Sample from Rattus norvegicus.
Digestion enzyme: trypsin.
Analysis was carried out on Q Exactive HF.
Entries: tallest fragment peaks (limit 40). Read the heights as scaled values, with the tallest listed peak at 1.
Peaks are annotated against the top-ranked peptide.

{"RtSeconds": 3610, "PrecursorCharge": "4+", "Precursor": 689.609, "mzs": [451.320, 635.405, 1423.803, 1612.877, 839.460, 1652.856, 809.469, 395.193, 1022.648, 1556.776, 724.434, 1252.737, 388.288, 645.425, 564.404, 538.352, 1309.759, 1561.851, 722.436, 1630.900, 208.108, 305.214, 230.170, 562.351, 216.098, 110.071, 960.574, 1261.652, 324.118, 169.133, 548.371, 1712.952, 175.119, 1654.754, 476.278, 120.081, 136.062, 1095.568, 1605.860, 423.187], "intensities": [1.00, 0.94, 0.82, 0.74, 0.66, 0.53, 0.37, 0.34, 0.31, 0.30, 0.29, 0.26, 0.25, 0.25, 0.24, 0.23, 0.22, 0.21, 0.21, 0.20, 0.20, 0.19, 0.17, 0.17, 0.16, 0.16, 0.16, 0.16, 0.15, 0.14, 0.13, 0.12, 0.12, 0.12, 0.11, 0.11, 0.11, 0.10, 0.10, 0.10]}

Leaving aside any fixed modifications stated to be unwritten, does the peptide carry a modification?
Yes. Present: a TMTpro tag on the N-terminus, a TMTpro tag on K1, carbamidomethylation on C9, phosphorylation on S10 and a TMTpro tag on K17.

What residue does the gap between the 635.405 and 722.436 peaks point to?
The two peaks differ by 87.031; this matches serine (S), residue mass 87.032.

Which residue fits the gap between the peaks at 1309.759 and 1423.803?
Subtraction gives 114.044, which matches the residue mass of asparagine (N) (114.043).

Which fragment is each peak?
305.214 -> cleaved tag, 451.320 -> y1, 538.352 -> y2, 562.351 -> b5++, 635.405 -> y3, 722.436 -> y4, 809.469 -> y5, 1022.648 -> b4, 1252.737 -> b6, 1309.759 -> b7, 1423.803 -> b8, 1652.856 -> b10-H3PO4

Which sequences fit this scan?
[+304.2071]-K[+304.2071]DAVTEGNC[+57.0215]S[+79.9663]PVSSPSK[+304.2071]
ID confidence: near certain, 99%

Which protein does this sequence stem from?
A-kinase anchor protein SPHKAP (Sphkap, P0C6C0), residues 1356 to 1372.